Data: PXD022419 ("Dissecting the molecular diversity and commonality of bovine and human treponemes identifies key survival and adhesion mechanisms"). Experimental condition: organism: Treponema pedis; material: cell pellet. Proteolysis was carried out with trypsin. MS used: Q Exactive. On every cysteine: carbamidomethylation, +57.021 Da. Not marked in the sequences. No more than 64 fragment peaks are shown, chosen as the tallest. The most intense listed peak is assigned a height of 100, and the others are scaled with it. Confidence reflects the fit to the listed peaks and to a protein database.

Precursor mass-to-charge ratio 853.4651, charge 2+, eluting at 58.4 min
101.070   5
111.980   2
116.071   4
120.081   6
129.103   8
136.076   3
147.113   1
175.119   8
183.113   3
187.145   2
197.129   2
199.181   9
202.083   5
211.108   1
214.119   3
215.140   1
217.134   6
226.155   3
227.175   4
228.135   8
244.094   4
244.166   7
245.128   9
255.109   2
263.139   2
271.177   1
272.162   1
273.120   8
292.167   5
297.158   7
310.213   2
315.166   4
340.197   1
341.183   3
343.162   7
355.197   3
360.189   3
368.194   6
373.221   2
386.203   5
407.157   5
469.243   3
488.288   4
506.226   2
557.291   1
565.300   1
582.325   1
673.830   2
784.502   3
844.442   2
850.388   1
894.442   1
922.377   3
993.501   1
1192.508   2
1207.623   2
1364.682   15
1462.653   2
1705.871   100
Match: INSAITIVNEYKPFP
How sure: 99%
Other possibilities: none close
Elemental formula: C80H124N18O23 | Monoisotopic mass: 1704.9087 Da | Intensity explained: 21% | Bond coverage: 10 of 14 | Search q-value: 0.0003 | Precursor neutral mass: 1704.916 Da | Order taken from the database: I1-N2, T6-I7, N9-Y11
Peak labels: 116.071: y1, 263.139: y2, 360.189: y3, 488.288: y4, 894.442: y7, 993.501: y8, 1207.623: y10, 228.135: b2, 315.166: b3, 386.203: b4, 245.128: y2-H2O, 211.108: b2-NH3, 297.158: b3-H2O, 368.194: b4-H2O, 582.325: b6-H2O, 120.081: F immonium, 136.076: Y immonium